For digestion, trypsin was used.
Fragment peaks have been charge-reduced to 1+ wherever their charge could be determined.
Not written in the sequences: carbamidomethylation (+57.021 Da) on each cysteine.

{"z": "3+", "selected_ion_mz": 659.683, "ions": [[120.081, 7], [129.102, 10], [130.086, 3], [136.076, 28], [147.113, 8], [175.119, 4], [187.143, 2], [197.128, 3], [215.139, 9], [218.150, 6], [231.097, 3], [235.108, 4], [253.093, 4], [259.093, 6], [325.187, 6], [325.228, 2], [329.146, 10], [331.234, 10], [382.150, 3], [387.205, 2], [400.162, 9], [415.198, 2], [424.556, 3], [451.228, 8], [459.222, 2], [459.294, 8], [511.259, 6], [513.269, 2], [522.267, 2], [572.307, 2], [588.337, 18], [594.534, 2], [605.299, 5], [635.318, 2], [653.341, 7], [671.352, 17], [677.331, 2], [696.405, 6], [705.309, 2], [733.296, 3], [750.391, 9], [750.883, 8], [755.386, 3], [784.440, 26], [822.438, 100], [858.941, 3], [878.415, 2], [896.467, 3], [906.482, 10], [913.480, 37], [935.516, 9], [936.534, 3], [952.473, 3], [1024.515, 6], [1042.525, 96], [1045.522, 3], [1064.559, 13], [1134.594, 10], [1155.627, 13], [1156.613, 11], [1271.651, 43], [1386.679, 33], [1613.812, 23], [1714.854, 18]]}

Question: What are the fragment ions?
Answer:
| m/z | ion |
|---|---|
| 147.113 | y1 +K |
| 218.150 | y2 +A |
| 331.234 | y3 +L |
| 459.294 | y4 +Q |
| 588.337 | y5 +E |
| 822.438 | y7 +YA |
| 935.516 | y8 +I |
| 1064.559 | y9 +E |
| 325.228 | b3 +KPV |
| 671.352 | b6 +QMS |
| 784.440 | b7 +I |
| 913.480 | b8 +E |
| 1042.525 | b9 +E |
| 129.102 | y1-H2O |
| 130.086 | y1-NH3 |
| 653.341 | b6-H2O |
| 896.467 | b8-NH3 |
| 1024.515 | b9-H2O |
| 750.883 | b13-H2O^2+ |
| 197.128 | internal PV |
| 231.097 | internal EE-CO |
| 235.108 | internal YA |
| 259.093 | internal EE |
| 325.187 | internal PVQ |
| 329.146 | internal AEQ |
| 136.076 | imm Y |

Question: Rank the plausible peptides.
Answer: KPVQMSIEEIYAEQLAK, 99%

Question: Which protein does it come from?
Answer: Coatomer subunit gamma (LOC113502389, A0A7E5WGA9, Trichoplusia ni), residues 597 to 613.